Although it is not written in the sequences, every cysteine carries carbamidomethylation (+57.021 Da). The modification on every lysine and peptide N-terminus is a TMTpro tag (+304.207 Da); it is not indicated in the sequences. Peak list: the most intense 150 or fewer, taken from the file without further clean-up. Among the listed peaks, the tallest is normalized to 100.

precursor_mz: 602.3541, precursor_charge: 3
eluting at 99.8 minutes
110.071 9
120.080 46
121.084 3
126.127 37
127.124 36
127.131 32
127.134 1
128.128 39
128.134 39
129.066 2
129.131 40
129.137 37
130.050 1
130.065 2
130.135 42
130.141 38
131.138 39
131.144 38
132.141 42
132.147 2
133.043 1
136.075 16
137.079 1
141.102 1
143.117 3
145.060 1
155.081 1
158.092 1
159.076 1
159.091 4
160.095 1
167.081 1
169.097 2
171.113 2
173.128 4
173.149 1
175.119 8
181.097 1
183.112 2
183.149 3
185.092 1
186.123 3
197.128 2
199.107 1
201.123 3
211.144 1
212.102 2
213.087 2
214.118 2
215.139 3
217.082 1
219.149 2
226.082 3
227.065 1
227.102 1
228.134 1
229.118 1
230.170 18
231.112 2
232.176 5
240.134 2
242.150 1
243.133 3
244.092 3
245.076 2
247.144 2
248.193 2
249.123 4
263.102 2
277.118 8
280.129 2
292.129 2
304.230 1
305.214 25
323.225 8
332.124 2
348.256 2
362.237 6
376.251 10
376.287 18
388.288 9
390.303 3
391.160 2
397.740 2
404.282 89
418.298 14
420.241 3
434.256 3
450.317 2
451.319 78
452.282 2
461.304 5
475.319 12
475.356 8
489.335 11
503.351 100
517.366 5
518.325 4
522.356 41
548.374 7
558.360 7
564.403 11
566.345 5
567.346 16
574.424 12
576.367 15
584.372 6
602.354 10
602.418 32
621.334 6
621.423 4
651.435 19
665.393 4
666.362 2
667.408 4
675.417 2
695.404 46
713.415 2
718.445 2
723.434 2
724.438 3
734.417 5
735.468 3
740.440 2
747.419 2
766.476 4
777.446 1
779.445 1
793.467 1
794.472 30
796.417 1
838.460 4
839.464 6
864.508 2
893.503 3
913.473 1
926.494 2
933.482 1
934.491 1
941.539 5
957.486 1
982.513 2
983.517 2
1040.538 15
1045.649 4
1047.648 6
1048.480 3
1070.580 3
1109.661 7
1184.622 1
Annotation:
120.080	F immonium
121.084	F immonium 13C
126.127	tag reporter
127.124	tag reporter
127.131	tag reporter
127.134	tag reporter
128.128	tag reporter
128.134	tag reporter
129.131	tag reporter
129.137	tag reporter
130.135	tag reporter
130.141	tag reporter
131.138	tag reporter
131.144	tag reporter
132.141	tag reporter
132.147	tag reporter
136.075	Y immonium
137.079	Y immonium 13C
143.117	int VA-28
171.113	int VA
186.123	int NV-28
214.118	int NV
219.149	int VF-28
226.082	int EN-18
228.134	int QV
244.092	int EN
247.144	int VF
249.123	int FE-28
277.118	int FE
292.129	int YQ
305.214	whole tag
376.287	a1
391.160	int FEN
404.282	b1
451.319	y1
522.356	y2
567.346	b2
602.354	prec^3+
621.423	y3
667.408	a3
695.404	b3
718.445	y4-17
735.468	y4
766.476	a4
777.446	b4-17
794.472	b4
864.508	y5
941.539	b5
1070.580	b6
1184.622	b7
Top hit: VYQVFENVAK
ID confidence: 0.99
Theoretical neutral mass: 1804.0380 Da
Share of listed intensity explained: 64%
Protein: 2-methoxy-6-polyprenyl-1,4-benzoquinol methylase, mitochondrial (Coq5, Q9CXI0)
Organism: Mus musculus
Observed mass: 1804.040 Da
Residues the ladder does not order: none
Probable second peptide in the scan: GITFDSGGISIK (3+, m/z 601.69): b2 475.319, y2 564.403, b3 576.367, y3 651.435, b4 723.434, b5 838.460, b7 982.513

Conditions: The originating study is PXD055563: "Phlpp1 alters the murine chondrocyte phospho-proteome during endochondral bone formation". The origin of the sample is Mus musculus. Conditions of this sample: material: chondrocytes; extract: total protein (unenriched); fraction: 02. Digestion enzyme: trypsin. Mass spectrometer: Orbitrap Fusion Lumos.